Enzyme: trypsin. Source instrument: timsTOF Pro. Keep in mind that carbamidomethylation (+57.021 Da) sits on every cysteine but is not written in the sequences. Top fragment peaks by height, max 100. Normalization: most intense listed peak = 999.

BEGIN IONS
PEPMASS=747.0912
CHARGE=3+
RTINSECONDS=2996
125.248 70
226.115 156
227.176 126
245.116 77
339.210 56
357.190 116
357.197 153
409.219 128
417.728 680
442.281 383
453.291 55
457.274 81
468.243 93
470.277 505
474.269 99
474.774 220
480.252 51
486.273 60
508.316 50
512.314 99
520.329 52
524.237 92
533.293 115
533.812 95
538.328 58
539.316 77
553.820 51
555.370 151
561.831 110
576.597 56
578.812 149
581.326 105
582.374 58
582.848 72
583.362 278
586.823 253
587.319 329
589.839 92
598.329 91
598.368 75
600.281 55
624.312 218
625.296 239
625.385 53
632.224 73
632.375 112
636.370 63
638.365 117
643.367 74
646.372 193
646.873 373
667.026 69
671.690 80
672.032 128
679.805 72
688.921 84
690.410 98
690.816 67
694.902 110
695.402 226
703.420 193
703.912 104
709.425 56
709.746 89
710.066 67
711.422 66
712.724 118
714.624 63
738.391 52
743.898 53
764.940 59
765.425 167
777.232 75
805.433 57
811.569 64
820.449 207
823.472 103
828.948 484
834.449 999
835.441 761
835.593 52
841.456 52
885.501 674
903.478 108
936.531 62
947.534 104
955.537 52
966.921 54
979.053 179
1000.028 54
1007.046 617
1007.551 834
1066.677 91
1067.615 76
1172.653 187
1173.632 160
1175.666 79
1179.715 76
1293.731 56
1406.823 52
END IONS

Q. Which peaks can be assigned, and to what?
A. 409.219 [y3 +FSR], 624.312 [y5 +TN], 834.449 [y7 +PI], 417.728 [y7^2], 947.534 [y8 +L], 474.269 [y8^2], 1172.653 [y10 +PQ], 586.823 [y10^2], 643.367 [y11^2 +L], 885.501 [y15^2], 1007.046 [y17^2 +GW], 227.176 [b2 +LL], 470.277 [b4 +GW], 583.362 [b5 +I], 711.422 [b6 +Q], 1067.615 [b9 +N[+0.9840]KL], 582.848 [b10^2 +P], 646.873 [b11^2 +Q], 703.420 [b12^2 +L], 820.449 [y14-NH3^2], 936.531 [b8-H2O], 638.365 [b11-NH3^2], 694.902 [b12-NH3^2], 442.281 [a4], 555.370 [a5], 357.190 [int. LGW], 1007.551 [y17^2+i]

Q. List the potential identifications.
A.
- LLGWIQN[+0.9840]KLPQLPITNFSR, probability 90%
- LLGWIQNKLPQ[+0.9840]LPITNFSR, probability 5%

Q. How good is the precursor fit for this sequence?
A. That is an error of -0.3 ppm, since the calculated m/z is 747.0914.

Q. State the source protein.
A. Filamin A (FLNA, A0AC11E040), residues 232 to 250; it is shared, with other genes numbering 1.

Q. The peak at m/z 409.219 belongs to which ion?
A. You are looking at y3 at m/z 409.219, which corresponds to the last 3 residues (FSR), charge 1+.

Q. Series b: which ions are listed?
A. b2, b4, b5, b6, b9, b10, b11 and b12.